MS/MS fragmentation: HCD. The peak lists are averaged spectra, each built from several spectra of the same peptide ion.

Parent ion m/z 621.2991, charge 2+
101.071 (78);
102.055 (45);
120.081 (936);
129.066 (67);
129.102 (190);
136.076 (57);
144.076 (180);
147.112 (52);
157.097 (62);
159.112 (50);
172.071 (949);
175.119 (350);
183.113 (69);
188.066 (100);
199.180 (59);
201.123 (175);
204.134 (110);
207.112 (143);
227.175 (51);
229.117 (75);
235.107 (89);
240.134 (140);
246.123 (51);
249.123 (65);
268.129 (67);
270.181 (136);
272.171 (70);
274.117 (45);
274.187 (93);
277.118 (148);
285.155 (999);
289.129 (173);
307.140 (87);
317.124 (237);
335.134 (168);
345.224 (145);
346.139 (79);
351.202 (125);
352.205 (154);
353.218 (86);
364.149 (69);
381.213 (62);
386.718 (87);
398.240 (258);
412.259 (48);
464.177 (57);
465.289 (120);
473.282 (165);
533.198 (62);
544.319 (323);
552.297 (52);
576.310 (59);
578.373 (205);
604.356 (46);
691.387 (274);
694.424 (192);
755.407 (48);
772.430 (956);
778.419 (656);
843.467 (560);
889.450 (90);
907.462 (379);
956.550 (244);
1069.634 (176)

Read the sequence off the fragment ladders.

For precursor m/z 621.2991 and charge 2+: neutral mass 1240.584 Da.

For the y series, read from the C-terminus and start from water plus a proton (19.018):
y1 175.119: +156.101 = R
y2 274.187: +99.068 = V
y3 345.224: +71.037 = A
y4 473.282: +128.058 = Q
y5 544.319: +71.037 = A
y6 691.387: +147.068 = F
y7 778.419: +87.032 = S
y8 907.462: +129.043 = E
Last y -> MH+ (whole peptide): 334.13 = an unread stretch

b series (read from the N-terminus; start 1.007, a proton):
b(n) 188.066: +187.059 = an unread stretch
b(n) 335.134: +147.068 = F
b(n) 464.177: +129.043 = E

The steps fix {187.059}FESFAQAVR, where a mass stands for residues that they leave open.

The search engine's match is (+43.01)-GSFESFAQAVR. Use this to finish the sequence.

187.059 = (+43.01)-GS (calculated 187.059)
Whole peptide: calculated 1240.584 Da, measured 1240.584.

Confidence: 99%
Ions assigned: 120.081 [F immonium], 778.419 [y7], 907.462 [y8], 175.119 [y1], 544.319 [y5], 691.387 [y6], 317.124 [b3-H2O], 335.134 [b3], 473.282 [y4], 345.224 [y3], 188.066 [b2], 274.187 [y2], 889.450 [y8-H2O], 307.140 [a3], 346.139 [int. SFE-H2O], 101.071 [Q immonium], 364.149 [int. SFE], 533.198 [b5-H2O], 464.177 [b4], 102.055 [E immonium]